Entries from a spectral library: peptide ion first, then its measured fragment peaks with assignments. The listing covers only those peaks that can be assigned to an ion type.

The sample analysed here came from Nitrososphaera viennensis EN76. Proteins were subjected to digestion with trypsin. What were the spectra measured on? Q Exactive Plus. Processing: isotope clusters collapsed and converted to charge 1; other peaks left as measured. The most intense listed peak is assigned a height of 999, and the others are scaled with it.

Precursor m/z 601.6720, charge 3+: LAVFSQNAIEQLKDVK
129.102 203 y(1)-H2O
130.086 103 y(1)-NH3
143.118 102 int AV-CO
147.113 265 y(1)
157.134 707 a(2)
171.113 53 int AV
185.128 999 b(2)
186.087 16 int NA
198.088 25 int SQ-H2O
207.112 56 int FS-CO
216.098 180 int SQ
219.149 295 int VF-CO
228.171 49 y(2)-H2O
235.109 65 int FS
242.187 13 int LK
243.108 30 int QN
246.181 562 y(2)
247.144 151 int VF
284.197 183 b(3)
318.182 19 int AVF
330.140 47 int SQN
334.174 22 int VFS
345.155 44 int FSQ-H2O
353.183 13 int IEQ-H2O
361.208 151 y(3)
363.167 23 int FSQ
371.193 24 int IEQ
401.178 90 int SQNA
489.304 135 y(4)
634.354 27 y(11)-H2O(2+)
643.360 27 y(11)(2+)
678.362 15 y(12)-NH3(2+)
730.445 61 y(6)
841.485 38 y(7)-H2O
842.466 22 y(7)-NH3
859.489 343 y(7)
972.574 286 y(8)
1043.614 194 y(9)
1140.628 16 y(10)-NH3
1157.650 336 y(10)
1268.690 79 y(11)-NH3
1372.744 443 y(12)
1519.809 300 y(13)
1618.883 149 y(14)
Match probability: 0.99

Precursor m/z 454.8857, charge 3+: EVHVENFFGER
102.055 17 a(1)
110.072 60 H immonium
120.081 999 F immonium
158.093 28 y(1)-NH3
175.119 150 y(1)
187.072 11 int GE
201.123 31 a(2)
237.135 32 int VH
254.630 14 y(4)(2+)
344.156 15 y(3)-NH3
348.166 48 b(3)-H2O
361.183 510 y(3)
366.177 88 b(3)
447.233 58 b(4)-H2O
465.243 44 b(4)
480.222 11 int HVEN
491.224 11 y(4)-NH3
508.251 278 y(4)
576.275 49 b(5)-H2O
594.289 36 b(5)
655.314 11 y(5)
690.316 68 b(6)-H2O
708.331 100 b(6)
837.390 13 b(7)-H2O
855.396 35 b(7)
Match probability: 0.99

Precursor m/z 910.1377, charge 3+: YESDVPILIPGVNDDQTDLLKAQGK
204.134 39 y(2)
211.144 145 int PI
244.092 12 int DQ
254.149 10 int PGV
265.118 112 a(2)
293.113 163 b(2)
302.135 33 int SDV
314.098 12 int ESD-H2O
324.228 437 int PIL
332.109 36 int ESD
332.194 23 y(3)
368.195 12 int PGVN
380.146 30 b(3)
403.231 40 y(4)
431.176 35 int ESDV
437.312 138 int PILI
477.161 38 b(4)-H2O
483.220 16 int PGVND
495.173 123 b(4)
531.323 28 y(5)
566.246 79 a(5)
576.236 12 b(5)-H2O
594.239 47 b(5)
757.495 21 y(7)
1101.635 14 y(10)
1445.727 32 y(13)
1601.815 12 y(15)
1681.849 78 y(16)-NH3
1698.866 999 y(16)
1811.950 59 y(17)
2135.172 91 y(20)
Match probability: 0.99